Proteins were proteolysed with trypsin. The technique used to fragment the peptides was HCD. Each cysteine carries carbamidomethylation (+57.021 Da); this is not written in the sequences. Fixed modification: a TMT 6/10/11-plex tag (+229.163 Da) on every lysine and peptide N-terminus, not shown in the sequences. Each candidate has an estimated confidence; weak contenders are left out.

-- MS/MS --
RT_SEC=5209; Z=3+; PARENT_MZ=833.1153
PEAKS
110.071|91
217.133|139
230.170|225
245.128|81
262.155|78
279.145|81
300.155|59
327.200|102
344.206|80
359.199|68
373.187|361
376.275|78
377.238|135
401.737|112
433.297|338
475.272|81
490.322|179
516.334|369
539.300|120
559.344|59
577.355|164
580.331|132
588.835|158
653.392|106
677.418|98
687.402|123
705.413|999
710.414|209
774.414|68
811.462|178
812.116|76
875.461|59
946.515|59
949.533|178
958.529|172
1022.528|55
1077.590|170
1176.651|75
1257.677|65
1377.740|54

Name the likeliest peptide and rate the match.
FLSQPFQVAEVFTGHM[Oxidation]GK (confident)

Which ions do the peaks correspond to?
y1 376.275 | y2 433.297 | y3 580.331 | y4++ 359.199 | y5 774.414 | y6 875.461 | y7 1022.528 | b1 377.238 | b2 490.322 | b3 577.355 | b4 705.413 | b6 949.533 | b7 1077.590 | b8 1176.651 | y3-CH4SO 516.334 | y4-CH4SO 653.392 | y4-CH4SO++ 327.200 | y5-CH4SO 710.414 | y6-CH4SO 811.462 | y7-CH4SO 958.529 | y10-CH4SO 1257.677 | b3-H2O 559.344 | b4-H2O 687.402 | a4 677.418 | PF-CO internal 217.133 | PF internal 245.128 | VAE internal 300.155 | QPF internal 373.187 | Imm-H 110.071 | whole tag 230.170